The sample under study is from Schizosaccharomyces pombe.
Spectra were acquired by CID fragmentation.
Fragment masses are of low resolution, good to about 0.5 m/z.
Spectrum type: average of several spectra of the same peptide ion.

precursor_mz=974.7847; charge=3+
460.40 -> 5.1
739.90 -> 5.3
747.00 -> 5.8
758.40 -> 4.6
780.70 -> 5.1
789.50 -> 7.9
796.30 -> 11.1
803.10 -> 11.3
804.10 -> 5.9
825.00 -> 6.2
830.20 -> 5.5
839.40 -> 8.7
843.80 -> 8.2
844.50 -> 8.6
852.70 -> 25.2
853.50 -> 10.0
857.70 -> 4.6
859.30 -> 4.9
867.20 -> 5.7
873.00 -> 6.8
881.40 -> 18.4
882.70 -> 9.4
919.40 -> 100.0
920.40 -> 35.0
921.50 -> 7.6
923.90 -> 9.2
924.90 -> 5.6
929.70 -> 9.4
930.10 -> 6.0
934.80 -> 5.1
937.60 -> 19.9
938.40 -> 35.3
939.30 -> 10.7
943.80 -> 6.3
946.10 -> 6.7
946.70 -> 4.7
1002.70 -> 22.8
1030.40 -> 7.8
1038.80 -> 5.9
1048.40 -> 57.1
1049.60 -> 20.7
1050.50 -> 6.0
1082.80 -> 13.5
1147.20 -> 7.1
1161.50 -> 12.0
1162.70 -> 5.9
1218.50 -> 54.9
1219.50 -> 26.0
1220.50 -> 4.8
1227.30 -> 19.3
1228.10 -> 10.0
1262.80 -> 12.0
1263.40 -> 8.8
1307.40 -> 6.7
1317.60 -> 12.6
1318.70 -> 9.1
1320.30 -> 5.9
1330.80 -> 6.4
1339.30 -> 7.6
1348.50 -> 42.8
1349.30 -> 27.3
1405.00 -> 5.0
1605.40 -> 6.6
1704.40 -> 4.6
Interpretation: LLGDAC(cam)ESFTDHC(cam)VVGIEPNYEGIAR
Confidence in the match: 0.99
PTMs: carbamidomethylation on C6 and carbamidomethylation on C13; Elemental formula: C125H192N34O43S2; Share of listed intensity explained: 65%; Cleavages seen: 13 of 25; Residues whose order the peaks leave open: F9-V14, P19-R26
Matched peaks:
460.40 -> 5.1 = y8 2+
739.90 -> 5.3 = ?
747.00 -> 5.8 = ?
758.40 -> 4.6 = ?
780.70 -> 5.1 = ?
789.50 -> 7.9 = ?
796.30 -> 11.1 = ?
803.10 -> 11.3 = b14 2+
804.10 -> 5.9 = ?
825.00 -> 6.2 = ?
830.20 -> 5.5 = ?
839.40 -> 8.7 = ?
843.80 -> 8.2 = b15-H2O 2+
844.50 -> 8.6 = ?
852.70 -> 25.2 = b15 2+
853.50 -> 10.0 = ?
857.70 -> 4.6 = ?
859.30 -> 4.9 = ?
867.20 -> 5.7 = ?
873.00 -> 6.8 = ?
881.40 -> 18.4 = b16 2+
882.70 -> 9.4 = ?
919.40 -> 100.0 = y8
920.40 -> 35.0 = y8 isotope
921.50 -> 7.6 = ?
923.90 -> 9.2 = ?
924.90 -> 5.6 = ?
929.70 -> 9.4 = ?
930.10 -> 6.0 = ?
934.80 -> 5.1 = ?
937.60 -> 19.9 = ?
938.40 -> 35.3 = b17 2+
939.30 -> 10.7 = ?
943.80 -> 6.3 = ?
946.10 -> 6.7 = ?
946.70 -> 4.7 = ?
1002.70 -> 22.8 = b18 2+
1030.40 -> 7.8 = ?
1038.80 -> 5.9 = y18 2+
1048.40 -> 57.1 = y9
1049.60 -> 20.7 = y9 isotope
1050.50 -> 6.0 = ?
1082.80 -> 13.5 = y19 2+
1147.20 -> 7.1 = y20 2+
1161.50 -> 12.0 = y10
1162.70 -> 5.9 = y10 isotope
1218.50 -> 54.9 = y11
1219.50 -> 26.0 = y11 isotope
1220.50 -> 4.8 = ?
1227.30 -> 19.3 = y21 2+
1228.10 -> 10.0 = ?
1262.80 -> 12.0 = y22 2+
1263.40 -> 8.8 = ?
1307.40 -> 6.7 = ?
1317.60 -> 12.6 = y12
1318.70 -> 9.1 = y12 isotope
1320.30 -> 5.9 = y23 2+
1330.80 -> 6.4 = ?
1339.30 -> 7.6 = ?
1348.50 -> 42.8 = y24 2+
1349.30 -> 27.3 = ?
1405.00 -> 5.0 = y25 2+
1605.40 -> 6.6 = ?
1704.40 -> 4.6 = ?